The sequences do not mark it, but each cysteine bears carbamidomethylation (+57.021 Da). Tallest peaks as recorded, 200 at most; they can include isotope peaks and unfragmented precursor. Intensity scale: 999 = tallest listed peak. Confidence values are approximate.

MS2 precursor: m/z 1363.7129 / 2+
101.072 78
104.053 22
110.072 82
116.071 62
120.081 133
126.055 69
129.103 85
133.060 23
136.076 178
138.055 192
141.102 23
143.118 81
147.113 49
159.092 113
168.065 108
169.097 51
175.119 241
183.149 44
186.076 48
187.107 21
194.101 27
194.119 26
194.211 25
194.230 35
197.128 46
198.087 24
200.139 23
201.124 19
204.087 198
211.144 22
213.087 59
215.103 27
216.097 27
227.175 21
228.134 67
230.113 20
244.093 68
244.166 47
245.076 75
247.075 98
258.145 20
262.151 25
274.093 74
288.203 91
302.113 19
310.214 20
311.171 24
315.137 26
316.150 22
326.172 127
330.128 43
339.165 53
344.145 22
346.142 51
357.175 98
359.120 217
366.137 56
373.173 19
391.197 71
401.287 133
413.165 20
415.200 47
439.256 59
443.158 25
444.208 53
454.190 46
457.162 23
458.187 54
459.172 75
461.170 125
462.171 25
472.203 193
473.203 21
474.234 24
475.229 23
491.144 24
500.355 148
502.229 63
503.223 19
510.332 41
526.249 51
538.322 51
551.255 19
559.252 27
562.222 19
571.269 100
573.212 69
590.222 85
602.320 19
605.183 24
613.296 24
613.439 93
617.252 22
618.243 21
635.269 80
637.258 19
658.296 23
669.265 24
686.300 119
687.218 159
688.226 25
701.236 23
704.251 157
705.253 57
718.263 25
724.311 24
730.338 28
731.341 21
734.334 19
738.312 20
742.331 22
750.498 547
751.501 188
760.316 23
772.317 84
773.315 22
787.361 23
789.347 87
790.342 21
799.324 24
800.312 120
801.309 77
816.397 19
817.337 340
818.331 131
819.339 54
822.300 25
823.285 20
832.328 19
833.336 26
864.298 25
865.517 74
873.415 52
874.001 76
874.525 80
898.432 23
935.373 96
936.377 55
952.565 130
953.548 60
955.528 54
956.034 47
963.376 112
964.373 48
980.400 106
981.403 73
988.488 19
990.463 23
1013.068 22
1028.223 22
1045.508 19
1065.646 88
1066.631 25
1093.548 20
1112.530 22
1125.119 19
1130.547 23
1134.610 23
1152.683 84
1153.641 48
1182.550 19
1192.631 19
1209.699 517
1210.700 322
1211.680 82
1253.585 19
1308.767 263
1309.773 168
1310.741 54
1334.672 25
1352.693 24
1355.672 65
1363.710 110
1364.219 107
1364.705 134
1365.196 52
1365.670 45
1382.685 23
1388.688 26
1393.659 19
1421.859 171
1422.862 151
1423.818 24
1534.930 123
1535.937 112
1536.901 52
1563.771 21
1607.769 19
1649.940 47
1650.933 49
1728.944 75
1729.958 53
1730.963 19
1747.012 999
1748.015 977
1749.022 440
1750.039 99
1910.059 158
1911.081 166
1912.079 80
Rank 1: MDVDENLYPDLLVGSLSDHIVLLR
Confidence in the match: very strong
Modifications: none
Chemical formula: C121H196N30O39S
Calculated mass: 2725.3997 Da
Matched intensity: 66%
Organism: Mus musculus
Precursor neutral mass: 2725.411 Da
Order not fixed by the main ion series: M1-D2
Peak annotations:
  175.119 y1
  288.203 y2
  401.287 y3
  500.355 y4
  613.439 y5
  750.498 y6
  865.517 y7
  952.565 y8
  1065.646 y9
  1152.683 y10
  1209.699 y11
  1308.767 y12
  1421.859 y13
  1534.930 y14
  1649.940 y15
  1747.012 y16
  874.001 y16^2
  1910.059 y17
  955.528 y17^2
  247.075 b2
  346.142 b3
  461.170 b4
  590.222 b5
  704.251 b6
  817.337 b7
  980.400 b8
  1125.119 y20-NH3^2
  443.158 b4-H2O
  687.218 b6-NH3
  799.324 b7-H2O
  800.312 b7-NH3
  963.376 b8-NH3
  562.222 a5
  789.347 a7
  1363.710 precursor^2
  187.107 int(DV-CO)
  200.139 int(NL-CO)
  201.124 int(SL)
  213.087 int(PD)
  215.103 int(DV)
  216.097 int(EN-CO)
  227.175 int(LL)
  228.134 int(NL)
  244.093 int(EN)
  245.076 int(DE)
  258.145 int(GSL)
  316.150 int(LSD)
  326.172 int(PDL)
  330.128 int(DVD)
  339.165 int(ENL-H2O)
  344.145 int(VDE)
  357.175 int(ENL)
  359.120 int(DEN)
  391.197 int(NLY)
  439.256 int(PDLL)
  458.187 int(VDEN)
  459.172 int(DVDE)
  472.203 int(DENL)
  538.322 int(PDLLV)
  104.053 Imm-M
  110.072 Imm-H
  136.076 Imm-Y
  462.171 b4 13C
  473.203 int(DENL) 13C
  688.226 b6-NH3 13C
  705.253 b6 13C
  751.501 y6 13C
  801.309 b7-NH3 13C
  956.034 y17^2 13C
  964.373 b8-NH3 13C
  981.403 b8 13C
  1210.700 y11 13C
  1309.773 y12 13C
  1364.219 precursor^2 13C
  1422.862 y13 13C
  1535.937 y14 13C
  1650.933 y15 13C
  1748.015 y16 13C
  1749.022 y16 13C2
  1750.039 y16 13C3

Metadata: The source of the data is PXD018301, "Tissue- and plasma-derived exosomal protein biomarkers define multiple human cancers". The study covers Homo sapiens and Mus musculus. The sample: strain: 4T1 (breast cancer cell line); material: exosomes from cell culture supernatant; extract: sequential ultracentrifugation, tryptic digest. For digestion, trypsin was used. Ions fragmented via HCD.